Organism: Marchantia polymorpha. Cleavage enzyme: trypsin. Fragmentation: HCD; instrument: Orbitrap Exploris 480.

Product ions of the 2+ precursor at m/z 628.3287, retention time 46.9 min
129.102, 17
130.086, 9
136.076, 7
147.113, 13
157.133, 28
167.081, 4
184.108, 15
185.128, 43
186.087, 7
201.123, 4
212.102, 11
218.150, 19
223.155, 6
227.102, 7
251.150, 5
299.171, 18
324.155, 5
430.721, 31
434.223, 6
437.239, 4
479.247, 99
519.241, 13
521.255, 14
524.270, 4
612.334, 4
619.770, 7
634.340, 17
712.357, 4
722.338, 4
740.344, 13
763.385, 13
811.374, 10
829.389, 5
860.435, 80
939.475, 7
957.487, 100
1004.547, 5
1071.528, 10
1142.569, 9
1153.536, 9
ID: IANPPELSSEAK
How sure: high, 99%
PTMs: none
Molecular formula: C54H90N14O20
Calculated monoisotopic mass: 1254.6456 Da
Explained intensity: 86%
Bond coverage: 10 of 11
Neutral mass: 1254.643 Da
Cleavage: one end was not made by the enzyme
Fragment matches:
| m/z | ion |
|---|---|
| 129.10 | y1-H2O |
| 130.09 | y1-NH3 |
| 147.11 | y1 |
| 157.13 | a2 |
| 184.11 | internal NP-CO |
| 185.13 | b2 |
| 186.09 | internal AN |
| 201.12 | y2-NH3 |
| 212.10 | internal NP |
| 218.15 | y2 |
| 227.10 | internal PE |
| 299.17 | b3 |
| 324.16 | internal PPE |
| 430.72 | y8 2+ |
| 434.22 | y4 |
| 437.24 | internal PPEL |
| 479.25 | y9 2+ |
| 521.26 | y5 |
| 524.27 | internal PPELS |
| 634.34 | y6 |
| 763.39 | y7 |
| 860.44 | y8 |
| 939.48 | y9-H2O |
| 957.49 | y9 |
| 1071.53 | y10 |
| 1142.57 | y11 |